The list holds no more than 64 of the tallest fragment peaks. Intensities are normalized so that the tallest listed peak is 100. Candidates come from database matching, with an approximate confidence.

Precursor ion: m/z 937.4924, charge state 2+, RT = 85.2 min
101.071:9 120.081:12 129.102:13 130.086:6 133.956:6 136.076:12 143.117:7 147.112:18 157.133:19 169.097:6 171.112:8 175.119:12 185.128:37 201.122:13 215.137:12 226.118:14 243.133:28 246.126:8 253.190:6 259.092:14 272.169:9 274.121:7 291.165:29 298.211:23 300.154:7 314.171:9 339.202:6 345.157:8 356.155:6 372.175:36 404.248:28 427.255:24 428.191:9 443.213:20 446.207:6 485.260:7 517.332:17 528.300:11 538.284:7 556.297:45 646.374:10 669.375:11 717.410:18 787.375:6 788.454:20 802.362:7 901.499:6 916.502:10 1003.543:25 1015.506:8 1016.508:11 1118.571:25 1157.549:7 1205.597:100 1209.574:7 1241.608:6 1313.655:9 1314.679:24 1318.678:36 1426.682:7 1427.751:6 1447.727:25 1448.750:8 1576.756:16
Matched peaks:
y1 +K	147.11
y3 +GS	291.17
y4 +L	404.25
y5 +I	517.33
y6 +E	646.37
y7 +A	717.41
y8 +A	788.45
y9 +Q	916.50
y10 +S	1003.54
y11 +D	1118.57
y12 +S	1205.60
y13 +I	1318.68
y14 +E	1447.73
y15 +E	1576.76
b2 +AI	185.13
b3 +I	298.21
b4 +E	427.26
b5 +E	556.30
b6 +I	669.38
b11	1157.55
y1-H2O	129.10
y1-NH3	130.09
b5-H2O	538.28
a2	157.13
a5	528.30
LG-CO internal	143.12
LG internal	171.11
IS internal	201.12
IE-CO internal	215.14
IE internal	243.13
EE internal	259.09
AEI internal	314.17
IEE internal	372.18
IIEE internal	485.26
imm. Q	101.07
Suggested sequence: AIIEEISDSQAAEILGSK
Estimated confidence: 99%
Modifications: none | Elemental formula: C80H136N20O31 | Calculated mass: 1872.9680 Da | Precursor mass error: +1.2 ppm | Explained intensity: 74% | Bonds covered: 15 of 17 | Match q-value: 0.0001 | Measured neutral mass: 1872.970 Da | Order taken from the database: A1-I2, G16-S17

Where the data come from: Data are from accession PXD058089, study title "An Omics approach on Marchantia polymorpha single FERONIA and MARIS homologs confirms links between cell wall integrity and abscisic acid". The sample was obtained from Marchantia polymorpha. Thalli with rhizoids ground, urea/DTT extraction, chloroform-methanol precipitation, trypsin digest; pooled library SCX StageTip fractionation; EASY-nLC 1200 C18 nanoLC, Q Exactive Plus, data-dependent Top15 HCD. Conditions of this sample: run type: fraction series; material: thallus with rhizoids; pooled conditions: Tak-1, Tak-2, Mpfer-1, Mpmri-1; extract: strong cation exchange fractionation; fraction: SCX fraction 5. Proteins were cut into peptides with trypsin. Instrument and fragmentation method: Q Exactive Plus, HCD.